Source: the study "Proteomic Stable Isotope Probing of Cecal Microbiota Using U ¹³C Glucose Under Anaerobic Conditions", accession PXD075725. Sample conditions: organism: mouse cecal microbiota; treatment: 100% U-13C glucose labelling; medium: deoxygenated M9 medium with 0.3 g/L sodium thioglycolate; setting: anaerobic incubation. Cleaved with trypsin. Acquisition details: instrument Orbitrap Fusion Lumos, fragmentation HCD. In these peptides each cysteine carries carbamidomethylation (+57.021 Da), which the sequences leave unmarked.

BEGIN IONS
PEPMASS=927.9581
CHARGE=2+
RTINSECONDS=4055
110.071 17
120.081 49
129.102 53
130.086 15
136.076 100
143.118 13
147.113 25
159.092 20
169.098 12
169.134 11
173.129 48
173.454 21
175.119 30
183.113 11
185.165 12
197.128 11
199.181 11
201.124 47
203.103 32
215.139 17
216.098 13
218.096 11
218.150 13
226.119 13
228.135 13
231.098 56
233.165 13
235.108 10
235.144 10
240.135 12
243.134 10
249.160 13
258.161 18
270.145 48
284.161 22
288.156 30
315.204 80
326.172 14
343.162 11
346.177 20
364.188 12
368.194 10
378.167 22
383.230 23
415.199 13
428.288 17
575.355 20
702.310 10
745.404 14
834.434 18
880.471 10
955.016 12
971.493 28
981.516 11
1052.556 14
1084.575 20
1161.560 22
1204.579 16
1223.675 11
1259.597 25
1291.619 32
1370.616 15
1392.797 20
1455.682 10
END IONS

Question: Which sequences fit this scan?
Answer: SLSLYSGDNDDIFLPAK, firm, 99%

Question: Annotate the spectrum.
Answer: 120.081: immonium F; 129.102: y1-H2O; 130.086: y1-NH3; 136.076: immonium Y; 147.113: y1; 169.098: int. PA; 173.129: a2; 183.113: b2-H2O; 201.124: b2; 218.150: y2; 270.145: b3-H2O; 288.156: b3; 315.204: y3; 346.177: int. SLY-H2O; 364.188: int. SLY; 383.230: b4-H2O; 428.288: y4; 575.355: y5; 1204.579: y11; 1291.619: y12

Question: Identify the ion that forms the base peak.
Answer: It is immonium Y at m/z 136.076: the immonium ion of tyrosine.

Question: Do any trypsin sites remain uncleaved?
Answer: None.

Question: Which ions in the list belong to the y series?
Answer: y1, y2, y3, y4, y5, y11 and y12.